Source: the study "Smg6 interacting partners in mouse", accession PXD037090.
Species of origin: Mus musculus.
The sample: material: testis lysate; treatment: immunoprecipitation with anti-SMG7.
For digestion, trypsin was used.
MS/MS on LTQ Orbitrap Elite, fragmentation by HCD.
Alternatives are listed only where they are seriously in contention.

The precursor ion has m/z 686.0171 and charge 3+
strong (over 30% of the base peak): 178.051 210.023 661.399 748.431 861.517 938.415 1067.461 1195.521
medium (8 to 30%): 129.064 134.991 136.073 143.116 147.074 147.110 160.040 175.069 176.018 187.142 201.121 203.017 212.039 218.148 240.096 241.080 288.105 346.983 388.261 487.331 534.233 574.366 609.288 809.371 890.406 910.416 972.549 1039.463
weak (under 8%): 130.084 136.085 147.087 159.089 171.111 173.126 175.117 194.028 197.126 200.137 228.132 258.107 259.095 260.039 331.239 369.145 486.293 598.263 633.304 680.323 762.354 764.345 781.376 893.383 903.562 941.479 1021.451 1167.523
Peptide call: SSMFRAEEEQLSSSVGLAK - probable
Mods: none; Elemental formula: C86H142N24O32S; Calculated monoisotopic mass: 2054.9943 Da; Error: +17.1 ppm; Protein's organism: Mus musculus
Ion assignments: 259.095 is EE internal | 288.105 is b(3)-H2O | 331.239 is y(3) | 388.261 is y(4) | 487.331 is y(5) | 534.233 is b(9)^2 | 574.366 is y(6) | 598.263 is b(10)^2 | 609.288 is b(5) | 661.399 is y(7) | 680.323 is b(6) | 748.431 is y(8) | 781.376 is a(7) | 809.371 is b(7) | 861.517 is y(9) | 910.416 is a(8) | 938.415 is b(8) | 941.479 is y(17)^2 | 972.549 is y(10)-NH3 | 1039.463 is a(9) | 1067.461 is b(9) | 1167.523 is a(10) | 1195.521 is b(10)